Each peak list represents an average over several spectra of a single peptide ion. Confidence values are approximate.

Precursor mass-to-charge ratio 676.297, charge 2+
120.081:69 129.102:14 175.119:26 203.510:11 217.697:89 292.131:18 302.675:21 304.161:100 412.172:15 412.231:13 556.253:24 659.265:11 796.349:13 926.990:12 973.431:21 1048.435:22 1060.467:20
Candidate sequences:
1. SGFSSSKDHDER: 90%
Backbone bonds with an ion: 5 of 11
Residues the ladder does not order: S1-F3, S5-D8, H9-D10
Fragment assignments:
- 304.161: y2
- 120.081: immonium F
- 175.119: y1
- 556.253: y4
- 1048.435: b10
- 973.431: y8
- 1060.467: y9
- 292.131: b3
- 796.349: b8

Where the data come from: The analysed material came from Escherichia coli. The technique used to fragment the peptides was HCD.